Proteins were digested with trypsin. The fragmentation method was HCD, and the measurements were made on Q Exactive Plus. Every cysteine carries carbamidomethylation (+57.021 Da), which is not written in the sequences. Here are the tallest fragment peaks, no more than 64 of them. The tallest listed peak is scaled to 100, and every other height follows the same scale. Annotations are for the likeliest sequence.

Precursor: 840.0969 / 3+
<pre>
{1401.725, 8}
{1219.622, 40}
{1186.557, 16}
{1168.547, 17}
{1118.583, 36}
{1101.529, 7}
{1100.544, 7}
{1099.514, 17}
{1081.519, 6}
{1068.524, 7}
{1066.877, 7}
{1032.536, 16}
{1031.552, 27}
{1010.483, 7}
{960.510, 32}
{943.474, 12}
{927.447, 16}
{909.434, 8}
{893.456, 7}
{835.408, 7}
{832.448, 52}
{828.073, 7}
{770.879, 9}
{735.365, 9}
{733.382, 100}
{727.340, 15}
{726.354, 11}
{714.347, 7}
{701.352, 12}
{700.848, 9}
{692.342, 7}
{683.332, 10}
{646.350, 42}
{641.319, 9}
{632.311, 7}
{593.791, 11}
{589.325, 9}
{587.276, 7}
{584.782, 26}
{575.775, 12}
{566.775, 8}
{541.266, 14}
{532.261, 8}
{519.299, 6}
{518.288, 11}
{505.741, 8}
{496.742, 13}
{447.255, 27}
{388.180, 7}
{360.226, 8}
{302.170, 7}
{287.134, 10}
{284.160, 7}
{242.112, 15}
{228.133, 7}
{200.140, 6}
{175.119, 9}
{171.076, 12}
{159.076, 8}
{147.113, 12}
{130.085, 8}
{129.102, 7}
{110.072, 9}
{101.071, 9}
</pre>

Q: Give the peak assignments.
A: 101.071: imm(Q), 110.072: imm(H), 129.102: y1-18, 130.085: y1-17, 147.113: y1, 159.076: int(AS), 200.140: int(NL-28), 228.133: int(NL), 284.160: int(LST-18), 287.134: int(SAQ), 302.170: int(LST), 360.226: y3, 388.180: int(TSAQ), 447.255: y4, 505.741: b10-18(2+), 518.288: y5, 541.266: b11-18(2+), 584.782: b12-18(2+), 589.325: y6, 593.791: b12(2+), 641.319: b13-18(2+), 646.350: y7, 692.342: b14-17(2+), 700.848: b14(2+), 701.352: b14(2+) isotope, 727.340: b7, 733.382: y8, 735.365: b15-18(2+), 770.879: b16-18(2+), 832.448: y9, 835.408: b17-17(2+), 893.456: b18(2+), 909.434: b9-18, 927.447: b9, 943.474: y10-17, 960.510: y10, 1010.483: b10-18, 1031.552: y11, 1081.519: b11-18, 1118.583: y12, 1168.547: b12-18, 1186.557: b12, 1219.622: y13, 1401.725: y15-18

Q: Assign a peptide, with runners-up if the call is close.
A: LTHSSSNLSTASLTSAQVSGAASNVK
Assignment confidence: firm

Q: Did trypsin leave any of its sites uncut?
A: Missed cleavages: none.

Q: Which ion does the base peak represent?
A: For m/z 733.382, the assignment is y8: the last 8 residues (SGAASNVK), charge 1+.

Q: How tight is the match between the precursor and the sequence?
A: The calculated m/z equals 840.0963; accordingly, the error equals +0.7 ppm.